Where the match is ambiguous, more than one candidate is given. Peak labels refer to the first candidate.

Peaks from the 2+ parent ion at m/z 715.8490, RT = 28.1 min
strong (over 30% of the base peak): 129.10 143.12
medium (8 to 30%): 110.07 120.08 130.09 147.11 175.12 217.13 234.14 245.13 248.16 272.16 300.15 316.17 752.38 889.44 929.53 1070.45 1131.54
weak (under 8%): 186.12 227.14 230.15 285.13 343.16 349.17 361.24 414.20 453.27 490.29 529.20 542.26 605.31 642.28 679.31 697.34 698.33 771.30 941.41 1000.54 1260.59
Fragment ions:
| m/z | ion |
|---|---|
| 147.11 | y1 +K |
| 248.16 | y2 +T |
| 361.24 | y3 +I |
| 490.29 | y4 +E |
| 605.31 | y5 +D |
| 752.38 | y6 +F |
| 889.44 | y7 +H |
| 1131.54 | y9 +NQ |
| 1260.59 | y10 +E |
| 300.15 | b2 +(+57.02)-LE |
| 414.20 | b3 +N |
| 542.26 | b4 +Q |
| 679.31 | b5 +H |
| 941.41 | b7 +FD |
| 1070.45 | b8 +E |
| 129.10 | y1-H2O |
| 130.09 | y1-NH3 |
| 230.15 | y2-H2O |
| 143.12 | a1 |
| 272.16 | a2 |
| 285.13 | int(HF) |
| 529.20 | int(HFDE) |
| 110.07 | imm(H) |
| 120.08 | imm(F) |
ID: (+57.02)-LENQHFDEITK
Confidence: probable
Chemical formula: C62H95N17O22
Calculated monoisotopic mass: 1429.6838 Da
Bonds covered: 10 of 10
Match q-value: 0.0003
Protein: Cytochrome bo(3) ubiquinol oxidase subunit 1 (cyoB, P0ABJ0)
Position in protein: 646-656
Taxon: Escherichia coli
Precursor neutral mass: 1429.683 Da
Order not fixed by the main ion series: none

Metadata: Organism of origin: Escherichia coli. Enzyme used for proteolysis: trypsin. Run on Q Exactive, fragmented with HCD.